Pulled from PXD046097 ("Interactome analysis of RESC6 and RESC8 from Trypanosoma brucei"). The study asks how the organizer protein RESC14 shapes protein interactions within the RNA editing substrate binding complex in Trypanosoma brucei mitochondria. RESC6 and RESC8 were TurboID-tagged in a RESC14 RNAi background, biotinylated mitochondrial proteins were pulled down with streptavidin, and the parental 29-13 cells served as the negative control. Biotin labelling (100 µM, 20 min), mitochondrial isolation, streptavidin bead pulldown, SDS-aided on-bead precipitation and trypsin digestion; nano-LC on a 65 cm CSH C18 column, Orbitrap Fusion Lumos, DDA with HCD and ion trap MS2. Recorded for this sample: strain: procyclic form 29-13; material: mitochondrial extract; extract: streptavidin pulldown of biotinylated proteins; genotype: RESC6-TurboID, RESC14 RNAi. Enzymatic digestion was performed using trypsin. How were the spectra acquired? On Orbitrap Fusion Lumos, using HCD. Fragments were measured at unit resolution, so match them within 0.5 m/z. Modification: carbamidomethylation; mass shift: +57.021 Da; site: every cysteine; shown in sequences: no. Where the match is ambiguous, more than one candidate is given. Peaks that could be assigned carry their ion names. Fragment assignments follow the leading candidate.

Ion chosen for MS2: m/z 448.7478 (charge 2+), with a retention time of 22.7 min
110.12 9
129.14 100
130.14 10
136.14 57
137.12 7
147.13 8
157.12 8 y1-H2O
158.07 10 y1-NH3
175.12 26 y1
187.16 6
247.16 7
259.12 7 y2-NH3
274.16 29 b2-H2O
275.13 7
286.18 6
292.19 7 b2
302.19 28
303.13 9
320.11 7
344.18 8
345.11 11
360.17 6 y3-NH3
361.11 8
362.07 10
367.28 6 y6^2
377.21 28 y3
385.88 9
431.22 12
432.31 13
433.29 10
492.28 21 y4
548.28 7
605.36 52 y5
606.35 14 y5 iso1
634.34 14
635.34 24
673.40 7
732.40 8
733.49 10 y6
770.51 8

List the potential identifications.
- YKIDTTR (very high)

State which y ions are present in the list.
y1, y3, y4, y5 and y6.